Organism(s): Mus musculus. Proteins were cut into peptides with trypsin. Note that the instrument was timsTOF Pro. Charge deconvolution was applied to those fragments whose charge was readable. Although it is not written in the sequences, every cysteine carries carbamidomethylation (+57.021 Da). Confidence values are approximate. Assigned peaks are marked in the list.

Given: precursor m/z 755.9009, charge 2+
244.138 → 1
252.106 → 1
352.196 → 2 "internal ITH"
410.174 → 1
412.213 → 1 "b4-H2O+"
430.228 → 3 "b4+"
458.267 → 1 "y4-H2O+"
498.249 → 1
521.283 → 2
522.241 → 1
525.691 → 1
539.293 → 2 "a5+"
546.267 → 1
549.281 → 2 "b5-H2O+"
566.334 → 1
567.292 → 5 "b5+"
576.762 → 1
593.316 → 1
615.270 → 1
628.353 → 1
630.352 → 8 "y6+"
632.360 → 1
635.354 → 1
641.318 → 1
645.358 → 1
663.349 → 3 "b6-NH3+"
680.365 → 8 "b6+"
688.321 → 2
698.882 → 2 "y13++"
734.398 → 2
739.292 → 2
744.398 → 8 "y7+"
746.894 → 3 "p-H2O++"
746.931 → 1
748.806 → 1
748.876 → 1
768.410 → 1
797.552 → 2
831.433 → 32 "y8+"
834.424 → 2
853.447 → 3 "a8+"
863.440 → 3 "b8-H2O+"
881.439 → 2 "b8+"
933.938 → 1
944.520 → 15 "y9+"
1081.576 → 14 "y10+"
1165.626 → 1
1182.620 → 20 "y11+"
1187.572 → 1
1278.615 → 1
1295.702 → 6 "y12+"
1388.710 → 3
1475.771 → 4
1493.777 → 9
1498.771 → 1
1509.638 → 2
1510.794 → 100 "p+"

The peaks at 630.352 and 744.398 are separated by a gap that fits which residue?
Difference 114.046, in line with asparagine (N) (residue mass 114.043).

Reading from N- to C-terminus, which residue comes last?
Arginine [R].

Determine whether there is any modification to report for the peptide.
No.

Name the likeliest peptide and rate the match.
- NTITHISNPGTVTR | 0.99

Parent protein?
Smoothelin (Smtn, Q921U8), residues 505 to 518.

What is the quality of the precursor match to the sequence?
Error -1.8 ppm vs. calculated m/z 755.9023.

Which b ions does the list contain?
b4, b5, b6 and b8.

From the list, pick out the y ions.
y6, y7, y8, y9, y10, y11, y12 and y13.